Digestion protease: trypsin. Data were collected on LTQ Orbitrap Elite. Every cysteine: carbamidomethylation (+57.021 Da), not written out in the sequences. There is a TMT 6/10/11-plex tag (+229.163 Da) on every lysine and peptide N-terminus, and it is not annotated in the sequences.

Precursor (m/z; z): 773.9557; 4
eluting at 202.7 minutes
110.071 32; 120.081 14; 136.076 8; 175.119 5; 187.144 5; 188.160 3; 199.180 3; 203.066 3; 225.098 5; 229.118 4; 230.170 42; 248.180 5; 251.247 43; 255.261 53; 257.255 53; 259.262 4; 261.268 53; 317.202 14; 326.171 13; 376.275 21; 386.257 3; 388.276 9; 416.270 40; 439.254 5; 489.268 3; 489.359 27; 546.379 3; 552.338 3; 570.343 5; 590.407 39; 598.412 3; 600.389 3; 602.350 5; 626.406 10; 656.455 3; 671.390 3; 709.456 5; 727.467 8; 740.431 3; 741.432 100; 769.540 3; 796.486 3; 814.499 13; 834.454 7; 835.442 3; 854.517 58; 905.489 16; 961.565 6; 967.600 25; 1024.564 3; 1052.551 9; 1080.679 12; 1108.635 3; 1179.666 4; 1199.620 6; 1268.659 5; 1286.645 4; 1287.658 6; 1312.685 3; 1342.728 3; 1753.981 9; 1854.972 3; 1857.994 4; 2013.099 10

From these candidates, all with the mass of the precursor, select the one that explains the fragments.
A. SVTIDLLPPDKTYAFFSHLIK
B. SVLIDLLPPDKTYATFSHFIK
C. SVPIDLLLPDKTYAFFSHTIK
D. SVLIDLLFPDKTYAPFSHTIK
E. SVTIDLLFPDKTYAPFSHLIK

Pick C, SVPIDLLLPDKTYAFFSHTIK.

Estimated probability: 99%
What each peak is:
- y1, 376.28
- y2, 489.36
- y3, 590.41
- y4, 727.47
- y5, 814.50
- y6, 961.57
- y7, 1108.64
- y8, 1179.67
- y9, 1342.73
- b1, 317.20
- b2, 416.27
- b4, 626.41
- b5, 741.43
- b6, 854.52
- b7, 967.60
- b8, 1080.68
- y4-H2O, 709.46
- y5-H2O, 796.49
- a2, 388.28
- a4, 598.41
- SH internal, 225.10
- ID internal, 229.12
- PID internal, 326.17
- PIDL internal, 439.25
- PIDLL internal, 552.34
- PDK internal, 570.34
- PDKT internal, 671.39
- PDKTY internal, 834.45
- PDKTYA internal, 905.49
- immonium H, 110.07
- immonium F, 120.08
- immonium Y, 136.08
- cleaved tag, 230.17